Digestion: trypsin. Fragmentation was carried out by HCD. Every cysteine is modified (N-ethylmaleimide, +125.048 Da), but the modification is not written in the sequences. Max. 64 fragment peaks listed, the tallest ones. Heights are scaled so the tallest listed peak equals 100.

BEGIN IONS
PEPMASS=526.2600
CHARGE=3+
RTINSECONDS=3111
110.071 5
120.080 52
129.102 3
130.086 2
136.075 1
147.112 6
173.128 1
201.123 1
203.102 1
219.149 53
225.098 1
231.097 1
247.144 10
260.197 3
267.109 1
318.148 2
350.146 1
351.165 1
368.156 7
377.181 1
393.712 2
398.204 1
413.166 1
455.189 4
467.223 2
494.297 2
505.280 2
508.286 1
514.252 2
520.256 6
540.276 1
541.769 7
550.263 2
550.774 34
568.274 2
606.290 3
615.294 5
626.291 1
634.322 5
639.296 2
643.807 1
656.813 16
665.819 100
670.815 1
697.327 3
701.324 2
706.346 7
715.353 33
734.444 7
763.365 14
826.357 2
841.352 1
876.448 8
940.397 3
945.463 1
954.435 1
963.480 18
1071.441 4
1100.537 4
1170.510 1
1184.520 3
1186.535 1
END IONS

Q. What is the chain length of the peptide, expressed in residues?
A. Its length is 13 residues.

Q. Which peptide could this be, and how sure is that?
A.
- FVTEHSIEENMLK (prob. 99%)

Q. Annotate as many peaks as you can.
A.
665.819 y_11²⁺
219.149 a_2
120.080 F immonium
550.774 y_9²⁺
715.353 y_12²⁺
963.480 y_8
656.813 y_11-H2O²⁺
763.365 y_6
247.144 b_2
876.448 y_7
706.346 y_12-H2O²⁺
541.769 y_9-H2O²⁺
368.156 int. TEH
520.256 prec-H2O³⁺
147.112 y_1
615.294 y_10²⁺
110.071 H immonium
634.322 y_5
1100.537 y_9
455.189 int. TEHS
606.290 y_10-H2O²⁺
260.197 y_2
129.102 y_1-H2O
505.280 y_4
130.086 y_1-NH3
701.324 b_6
467.223 int. VTEH
201.123 int. VT
203.102 int. TE-CO
1186.535 b_10
231.097 int. TE
173.128 int. VT-CO
350.146 int. TEH-H2O
225.098 int. HS
351.165 b_6²⁺
267.109 int. EH
945.463 y_8-H2O

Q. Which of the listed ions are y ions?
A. y1, y2, y4, y5, y6, y7, y8, y9, y10, y11 and y12.